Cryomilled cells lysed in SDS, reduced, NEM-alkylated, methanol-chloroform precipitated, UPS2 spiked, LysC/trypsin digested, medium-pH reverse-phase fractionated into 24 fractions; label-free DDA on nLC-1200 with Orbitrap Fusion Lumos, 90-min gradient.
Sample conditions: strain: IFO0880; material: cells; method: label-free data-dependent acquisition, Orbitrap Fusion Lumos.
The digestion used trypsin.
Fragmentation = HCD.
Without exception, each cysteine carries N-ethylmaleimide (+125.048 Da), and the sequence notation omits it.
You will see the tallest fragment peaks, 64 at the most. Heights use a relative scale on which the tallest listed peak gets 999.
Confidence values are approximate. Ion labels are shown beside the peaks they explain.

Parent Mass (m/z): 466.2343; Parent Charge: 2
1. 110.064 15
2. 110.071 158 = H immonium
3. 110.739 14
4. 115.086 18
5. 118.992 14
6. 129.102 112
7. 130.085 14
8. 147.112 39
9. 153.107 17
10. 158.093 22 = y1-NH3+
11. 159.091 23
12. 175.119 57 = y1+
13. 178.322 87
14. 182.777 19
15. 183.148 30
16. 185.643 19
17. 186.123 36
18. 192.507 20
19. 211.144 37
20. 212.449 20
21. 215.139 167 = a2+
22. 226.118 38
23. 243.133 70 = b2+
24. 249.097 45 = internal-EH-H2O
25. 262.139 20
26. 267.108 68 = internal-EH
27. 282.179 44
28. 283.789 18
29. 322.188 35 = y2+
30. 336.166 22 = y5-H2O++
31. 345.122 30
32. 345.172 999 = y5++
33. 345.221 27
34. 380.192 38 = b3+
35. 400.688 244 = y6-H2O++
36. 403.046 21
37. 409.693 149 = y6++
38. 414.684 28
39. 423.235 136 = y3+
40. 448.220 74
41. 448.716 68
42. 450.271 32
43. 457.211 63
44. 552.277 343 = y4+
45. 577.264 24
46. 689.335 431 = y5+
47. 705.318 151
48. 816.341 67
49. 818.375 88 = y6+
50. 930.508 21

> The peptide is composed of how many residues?
Residues: 7.

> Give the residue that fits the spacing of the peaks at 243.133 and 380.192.
The difference is 137.059, which corresponds to histidine (H), residue mass 137.059.

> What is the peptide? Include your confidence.
LEHETFR, 0.99

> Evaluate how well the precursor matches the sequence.
Calculated m/z: 466.2352; error: -2.0 ppm.

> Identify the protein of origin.
ATP synthase subunit 4 (FGENESH: predicted gene_6.276, A0A0K3CEX5, Rhodotorula toruloides), residues 161 to 167 (other genes whose proteins hold it: 2).

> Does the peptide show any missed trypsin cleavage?
The peptide contains none.